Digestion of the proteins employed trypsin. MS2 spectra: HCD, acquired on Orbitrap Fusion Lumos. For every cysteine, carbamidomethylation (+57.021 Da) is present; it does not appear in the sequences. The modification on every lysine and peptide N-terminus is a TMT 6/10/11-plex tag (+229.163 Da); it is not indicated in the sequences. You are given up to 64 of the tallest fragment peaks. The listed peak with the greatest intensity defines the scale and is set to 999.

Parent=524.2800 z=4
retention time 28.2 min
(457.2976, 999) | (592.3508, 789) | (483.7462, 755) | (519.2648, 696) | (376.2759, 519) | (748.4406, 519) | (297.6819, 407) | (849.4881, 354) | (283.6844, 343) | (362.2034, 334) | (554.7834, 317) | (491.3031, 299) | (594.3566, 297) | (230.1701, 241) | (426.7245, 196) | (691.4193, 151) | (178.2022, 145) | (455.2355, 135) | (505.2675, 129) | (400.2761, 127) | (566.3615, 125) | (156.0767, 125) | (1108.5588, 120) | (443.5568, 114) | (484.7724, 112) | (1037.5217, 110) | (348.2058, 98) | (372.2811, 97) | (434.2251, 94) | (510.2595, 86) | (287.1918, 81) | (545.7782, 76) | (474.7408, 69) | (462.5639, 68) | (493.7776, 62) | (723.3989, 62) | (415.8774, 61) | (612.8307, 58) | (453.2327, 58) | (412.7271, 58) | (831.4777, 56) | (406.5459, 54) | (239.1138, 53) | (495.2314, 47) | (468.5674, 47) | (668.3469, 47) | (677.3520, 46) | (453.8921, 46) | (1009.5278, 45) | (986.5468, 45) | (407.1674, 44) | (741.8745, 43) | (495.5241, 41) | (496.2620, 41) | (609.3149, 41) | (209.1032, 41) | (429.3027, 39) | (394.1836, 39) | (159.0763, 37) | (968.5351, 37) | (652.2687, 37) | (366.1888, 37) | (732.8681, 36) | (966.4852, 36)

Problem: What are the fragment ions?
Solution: 376.2759 (y1), 491.3031 (y2), 592.3508 (y3), 691.4193 (y4), 748.4406 (y5), 849.4881 (y6), 986.5468 (y7), 493.7776 (y7^2+), 287.1918 (b1), 400.2761 (b2), 457.2976 (b3), 594.3566 (b4), 297.6819 (b4^2+), 723.3989 (b5), 362.2034 (b5^2+), 426.7245 (b6^2+), 455.2355 (b7^2+), 966.4852 (b8), 483.7462 (b8^2+), 1037.5217 (b9), 519.2648 (b9^2+), 1108.5588 (b10), 554.7834 (b10^2+), 415.8774 (b11^3+), 468.5674 (b13^3+), 831.4777 (y6-18), 968.5351 (y7-18), 484.7724 (y7-18^2+), 612.8307 (y11-18^2+), 677.3520 (y12-18^2+), 741.8745 (y13-18^2+), 474.7408 (b8-18^2+), 510.2595 (b9-18^2+), 545.7782 (b10-18^2+), 372.2811 (a2), 429.3027 (a3), 566.3615 (a4), 1009.5278 (a9), 159.0763 (TG internal), 209.1032 (AH internal), 239.1138 (HT internal), 230.1701 (tag ion)

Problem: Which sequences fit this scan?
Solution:
- GIGHEEGGAAHTGVTDK	99%

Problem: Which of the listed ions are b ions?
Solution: b1, b2, b3, b4, b5, b6, b7, b8, b9, b10, b11 and b13.

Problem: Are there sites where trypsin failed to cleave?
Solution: It has none.

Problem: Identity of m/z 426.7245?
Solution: The peak at m/z 426.7245 is b6^2+: the first 6 residues (GIGHEE), charge 2+.

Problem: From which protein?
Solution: Interferon inducible GTPase 1C (Iigp1c, Q3UED7), residues 90 to 106.